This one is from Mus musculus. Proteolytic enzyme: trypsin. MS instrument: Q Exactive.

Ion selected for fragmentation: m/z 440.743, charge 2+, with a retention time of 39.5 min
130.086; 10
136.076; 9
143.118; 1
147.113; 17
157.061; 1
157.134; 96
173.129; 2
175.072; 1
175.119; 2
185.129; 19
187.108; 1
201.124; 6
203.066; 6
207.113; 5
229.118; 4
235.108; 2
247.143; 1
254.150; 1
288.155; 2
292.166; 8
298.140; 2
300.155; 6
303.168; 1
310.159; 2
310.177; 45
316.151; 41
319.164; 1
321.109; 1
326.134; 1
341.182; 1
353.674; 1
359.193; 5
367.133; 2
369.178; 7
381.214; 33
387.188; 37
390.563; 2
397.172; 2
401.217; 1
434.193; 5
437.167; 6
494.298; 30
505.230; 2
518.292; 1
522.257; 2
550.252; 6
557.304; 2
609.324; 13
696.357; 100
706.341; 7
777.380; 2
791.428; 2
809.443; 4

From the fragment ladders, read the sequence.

Precursor m/z 440.743, charge 2+, neutral mass 879.471 Da.

y-ion ladder, read starting at the C-terminus, from H2O plus a proton (19.018):
y1 147.113: +128.095 = K
y2 310.177: +163.064 = Y
y3 381.214: +71.037 = A
y4 494.298: +113.084 = L/I
y5 609.324: +115.026 = D
y6 696.357: +87.033 = S
y7 809.443: +113.086 = L/I
From the end of the y ladder to the whole peptide (MH+): 71.04 = A

Take a proton (1.007) as the start and read the b series from the N-terminus:
b2 185.129: +184.122 = tentatively A + L/I, order unknown
b4 387.188: +202.059 = tentatively A + M, or D + S, order unknown

The matched sequence, ALSDIAYK, has a theoretical mass of 879.470 Da. The mass differences alone cannot distinguish L from I.

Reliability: very high, 99%
Fragment ions:
m/z 130.086: y1-NH3
m/z 136.076: immonium Y
m/z 147.113: y1
m/z 157.134: a2
m/z 173.129: internal LS-CO
m/z 175.072: internal SD-CO
m/z 185.129: b2
m/z 201.124: internal LS
m/z 203.066: internal SD
m/z 207.113: internal AY-CO
m/z 229.118: internal DI
m/z 235.108: internal AY
m/z 254.150: b3-H2O
m/z 292.166: y2-H2O
m/z 298.140: internal LSD-H2O
m/z 300.155: internal DIA
m/z 310.177: y2
m/z 316.151: internal LSD
m/z 359.193: a4
m/z 369.178: b4-H2O
m/z 381.214: y3
m/z 387.188: b4
m/z 494.298: y4
m/z 609.324: y5
m/z 696.357: y6
m/z 791.428: y7-H2O
m/z 809.443: y7